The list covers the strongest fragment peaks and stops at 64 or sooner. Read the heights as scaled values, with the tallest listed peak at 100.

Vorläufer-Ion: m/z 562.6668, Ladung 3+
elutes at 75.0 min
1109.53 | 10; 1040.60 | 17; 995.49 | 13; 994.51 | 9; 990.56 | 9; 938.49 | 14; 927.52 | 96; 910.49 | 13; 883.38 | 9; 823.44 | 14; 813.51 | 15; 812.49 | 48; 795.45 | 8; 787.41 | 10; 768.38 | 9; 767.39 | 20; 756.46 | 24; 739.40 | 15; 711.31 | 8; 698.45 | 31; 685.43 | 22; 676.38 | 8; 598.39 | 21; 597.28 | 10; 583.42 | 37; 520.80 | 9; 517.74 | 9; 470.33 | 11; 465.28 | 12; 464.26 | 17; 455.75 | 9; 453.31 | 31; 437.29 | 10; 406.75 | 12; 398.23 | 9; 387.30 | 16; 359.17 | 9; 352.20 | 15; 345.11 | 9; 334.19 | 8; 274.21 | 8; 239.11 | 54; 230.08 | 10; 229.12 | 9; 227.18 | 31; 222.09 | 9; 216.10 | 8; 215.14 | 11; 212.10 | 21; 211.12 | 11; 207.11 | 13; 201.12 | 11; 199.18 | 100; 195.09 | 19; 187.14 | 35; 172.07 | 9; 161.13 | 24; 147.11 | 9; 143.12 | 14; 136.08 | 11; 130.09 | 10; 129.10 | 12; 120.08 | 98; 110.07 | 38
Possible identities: {"LLQDLLSFASPQLLK": "confident"}
PTMs: none | Matched intensity: 30% | Cleavages seen: 7 of 14 | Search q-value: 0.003 | Source protein: Canalicular multispecific organic anion transporter 1 (abcc2, F1DB26) | Protein positions: 349-363 | Protein's organism: Danio rerio
Annotated peaks:
1109.53 | 10 [unknown]; 1040.60 | 17 [unknown]; 995.49 | 13 [unknown]; 994.51 | 9 [unknown]; 990.56 | 9 [y9]; 938.49 | 14 [unknown]; 927.52 | 96 [unknown]; 910.49 | 13 [unknown]; 883.38 | 9 [unknown]; 823.44 | 14 [unknown]; 813.51 | 15 [unknown]; 812.49 | 48 [unknown]; 795.45 | 8 [unknown]; 787.41 | 10 [unknown]; 768.38 | 9 [unknown]; 767.39 | 20 [unknown]; 756.46 | 24 [y7]; 739.40 | 15 [unknown]; 711.31 | 8 [unknown]; 698.45 | 31 [unknown]; 685.43 | 22 [y6]; 676.38 | 8 [unknown]; 598.39 | 21 [y5]; 597.28 | 10 [unknown]; 583.42 | 37 [unknown]; 520.80 | 9 [unknown]; 517.74 | 9 [unknown]; 470.33 | 11 [unknown]; 465.28 | 12 [unknown]; 464.26 | 17 [unknown]; 455.75 | 9 [unknown]; 453.31 | 31 [unknown]; 437.29 | 10 [unknown]; 406.75 | 12 [unknown]; 398.23 | 9 [unknown]; 387.30 | 16 [unknown]; 359.17 | 9 [unknown]; 352.20 | 15 [unknown]; 345.11 | 9 [unknown]; 334.19 | 8 [unknown]; 274.21 | 8 [unknown]; 239.11 | 54 [unknown]; 230.08 | 10 [unknown]; 229.12 | 9 [unknown]; 227.18 | 31 [b2]; 222.09 | 9 [unknown]; 216.10 | 8 [unknown]; 215.14 | 11 [unknown]; 212.10 | 21 [unknown]; 211.12 | 11 [unknown]; 207.11 | 13 [unknown]; 201.12 | 11 [unknown]; 199.18 | 100 [a2]; 195.09 | 19 [unknown]; 187.14 | 35 [y3^2+]; 172.07 | 9 [unknown]; 161.13 | 24 [unknown]; 147.11 | 9 [y1]; 143.12 | 14 [unknown]; 136.08 | 11 [unknown]; 130.09 | 10 [y1-NH3]; 129.10 | 12 [y1-H2O]; 120.08 | 98 [imm. F]; 110.07 | 38 [unknown]

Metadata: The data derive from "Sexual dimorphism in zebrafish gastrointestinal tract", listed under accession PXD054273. The sample was prepared from Danio rerio. Recorded for this sample: material: gastrointestinal tract. Digestion of the proteins employed trypsin. Spectra from Q Exactive HF, fragmentation method HCD.